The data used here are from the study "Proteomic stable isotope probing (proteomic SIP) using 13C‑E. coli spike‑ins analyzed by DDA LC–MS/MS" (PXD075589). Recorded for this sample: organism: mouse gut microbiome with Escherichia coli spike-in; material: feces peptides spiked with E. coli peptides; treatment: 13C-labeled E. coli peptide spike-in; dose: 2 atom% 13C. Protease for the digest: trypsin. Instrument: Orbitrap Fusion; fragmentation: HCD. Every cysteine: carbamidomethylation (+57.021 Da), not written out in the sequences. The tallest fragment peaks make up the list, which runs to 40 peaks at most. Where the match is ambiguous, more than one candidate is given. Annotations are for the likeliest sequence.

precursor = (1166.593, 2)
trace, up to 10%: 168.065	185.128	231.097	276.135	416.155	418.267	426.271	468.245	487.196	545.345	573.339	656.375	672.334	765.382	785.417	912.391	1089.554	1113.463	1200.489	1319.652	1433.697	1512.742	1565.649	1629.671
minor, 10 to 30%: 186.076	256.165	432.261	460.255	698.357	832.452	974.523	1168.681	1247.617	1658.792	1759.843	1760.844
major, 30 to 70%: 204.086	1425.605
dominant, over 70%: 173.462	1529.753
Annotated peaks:
1529.753	y16
832.452	y8
1247.617	y13
974.523	y10
1760.844	y18 isotope
460.255	b5
1658.792	y17
256.165	b3
432.261	a5
1759.843	y18
1089.554	y11
765.382	y16++
656.375	b7-H2O
545.345	a6
185.128	b2
418.267	y4
573.339	b6
785.417	b8-H2O
276.135	internal AFG
231.097	internal TE
Likeliest peptide: LAAFGLTEPNAGTDAAGQQTTAVK (high, 90%)
Mods: none; Molecular formula: C100H162N28O36; Monoisotopic mass: 2331.1707 Da; Observed mass: 2331.171 Da